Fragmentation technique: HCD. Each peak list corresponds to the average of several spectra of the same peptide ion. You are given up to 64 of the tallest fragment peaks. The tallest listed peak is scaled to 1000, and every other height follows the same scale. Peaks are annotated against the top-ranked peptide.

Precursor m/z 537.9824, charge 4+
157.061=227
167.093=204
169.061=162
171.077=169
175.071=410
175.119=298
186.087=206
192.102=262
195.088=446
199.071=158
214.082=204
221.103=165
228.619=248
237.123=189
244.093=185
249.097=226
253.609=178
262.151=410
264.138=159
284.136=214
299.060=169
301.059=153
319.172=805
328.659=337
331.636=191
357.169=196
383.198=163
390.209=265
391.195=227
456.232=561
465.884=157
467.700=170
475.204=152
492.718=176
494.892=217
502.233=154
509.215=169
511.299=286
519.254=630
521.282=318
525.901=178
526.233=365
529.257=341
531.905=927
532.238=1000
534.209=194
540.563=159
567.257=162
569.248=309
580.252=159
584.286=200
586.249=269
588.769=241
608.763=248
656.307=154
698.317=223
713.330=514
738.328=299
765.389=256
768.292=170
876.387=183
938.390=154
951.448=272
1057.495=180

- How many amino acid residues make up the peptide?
  Number of residues: 20.

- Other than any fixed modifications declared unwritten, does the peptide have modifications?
  No modifications to list.

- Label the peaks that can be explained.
  - 175.119: y1
- 228.619: y4^2
- 237.123: a2
- 262.151: y2
- 284.136: y5-NH3^2
- 319.172: y3
- 357.169: y6^2
- 456.232: y4
- 540.563: y16^3
- 567.257: y5-NH3
- 569.248: y10^2
- 584.286: y5
- 586.249: y17^3
- 713.330: y6
- 876.387: y7

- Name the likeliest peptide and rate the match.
  YTQHGSGSGHSSSYEQHGSR
Match probability: 0.99
Lower-ranked matches: n/a

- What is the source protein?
  Hornerin (HRNR, Q86YZ3), residues 944 to 963.

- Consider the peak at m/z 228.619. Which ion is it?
  That peak, m/z 228.619, is y4^2: the last 4 residues (HGSR), charge 2+.

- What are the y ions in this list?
  y1, y2, y3, y4, y5, y6, y7, y10, y16 and y17.